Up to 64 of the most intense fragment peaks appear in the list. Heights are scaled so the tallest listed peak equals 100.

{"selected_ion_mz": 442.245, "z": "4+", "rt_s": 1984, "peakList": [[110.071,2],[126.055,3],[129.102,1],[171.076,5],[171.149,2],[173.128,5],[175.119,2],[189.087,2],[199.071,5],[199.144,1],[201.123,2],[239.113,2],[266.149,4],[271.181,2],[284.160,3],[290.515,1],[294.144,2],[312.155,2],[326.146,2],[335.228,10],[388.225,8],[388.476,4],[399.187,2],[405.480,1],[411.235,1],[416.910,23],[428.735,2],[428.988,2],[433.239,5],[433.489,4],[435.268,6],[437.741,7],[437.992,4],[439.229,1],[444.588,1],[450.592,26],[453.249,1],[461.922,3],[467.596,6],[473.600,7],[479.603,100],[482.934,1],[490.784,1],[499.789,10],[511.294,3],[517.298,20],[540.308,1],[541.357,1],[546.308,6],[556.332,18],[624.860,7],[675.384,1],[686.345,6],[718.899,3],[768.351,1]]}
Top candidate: Q(deam)SLSTHLEAEKPLRR (confidence 0.90); alternatively QSLSTHLEAEKPLRR picked at isotope +1 (confidence 0.05)
Mods: deamidation on Q1; Bond coverage: 11 of 14; Protein match: bMERB domain-containing protein 1 (BMERB1, Q96MC5); Taxon: Homo sapiens; Observed mass: 1764.951 Da; Stretches of unproven order: A9-E10, P12-R14
What each peak is for the leading candidate: 110.071 (imm(H)) | 173.128 (internal SL-CO) | 175.119 (y1) | 189.087 (a2) | 199.071 (b2-H2O) | 201.123 (internal SL) | 239.113 (internal TH) | 271.181 (y4^2) | 290.515 (y7^3) | 312.155 (b3-H2O) | 326.146 (internal STH) | 335.228 (y5^2) | 388.225 (y13^4) | 388.476 (y13^4 isotope) | 399.187 (b4-H2O) | 416.910 (y10^3) | 435.268 (y7^2) | 437.741 (parent-H2O^4) | 437.992 (parent-NH3^4) | 439.229 (internal LSTH) | 450.592 (y11^3) | 479.603 (y12^3) | 490.784 (y8-H2O^2) | 499.789 (y8^2) | 517.298 (y13^3) | 541.357 (y4) | 546.308 (y14^3) | 556.332 (y9^2) | 624.860 (y10^2) | 675.384 (y11^2) | 718.899 (y12^2)

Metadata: Sampled organism(s): Homo sapiens. Enzyme: trypsin. Ions fragmented via HCD.